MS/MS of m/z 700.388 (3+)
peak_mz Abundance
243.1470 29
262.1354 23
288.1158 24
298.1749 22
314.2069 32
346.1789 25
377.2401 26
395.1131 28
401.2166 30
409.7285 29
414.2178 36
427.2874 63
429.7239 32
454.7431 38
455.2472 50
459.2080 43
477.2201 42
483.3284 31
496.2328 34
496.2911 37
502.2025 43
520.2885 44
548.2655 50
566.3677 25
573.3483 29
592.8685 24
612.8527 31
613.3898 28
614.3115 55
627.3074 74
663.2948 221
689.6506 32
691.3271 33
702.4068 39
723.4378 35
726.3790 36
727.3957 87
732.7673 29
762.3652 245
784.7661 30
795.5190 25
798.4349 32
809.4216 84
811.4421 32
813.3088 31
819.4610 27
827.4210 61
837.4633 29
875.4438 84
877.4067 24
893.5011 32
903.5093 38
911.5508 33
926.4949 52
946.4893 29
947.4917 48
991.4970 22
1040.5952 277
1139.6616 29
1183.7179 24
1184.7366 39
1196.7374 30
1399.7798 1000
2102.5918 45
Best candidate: SILLKGLADELALVDADTNK
Match confidence: fairly confident, 90%
Alternatives: n/a
Mods: none
Backbone bonds with an ion: 9 of 19
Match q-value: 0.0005
Protein: L-lactate dehydrogenase C chain (Ldhc, P00342)
Position in protein: 38-57
Order taken from the database: S1-L3, K5-D9, A16-K20
Fragment annotation: 1040.5952 b10, 762.3652 y7, 663.2948 y6, 875.4438 y8, 427.2874 b4, 548.2655 y5, 911.5508 b9, 314.2069 b3, 893.5011 y17^2, 612.8527 b12^2, 946.4893 y9, 288.1158 internal ADT

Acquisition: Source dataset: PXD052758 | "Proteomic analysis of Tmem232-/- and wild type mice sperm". Source species: Mus musculus. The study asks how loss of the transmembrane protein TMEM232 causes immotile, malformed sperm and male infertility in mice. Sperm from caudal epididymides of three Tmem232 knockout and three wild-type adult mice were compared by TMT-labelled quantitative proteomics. Protein digestion was performed with trypsin. The peptides were measured on timsTOF Pro. Fragment m/z values are singly charged equivalents where a charge could be assigned, and as recorded otherwise.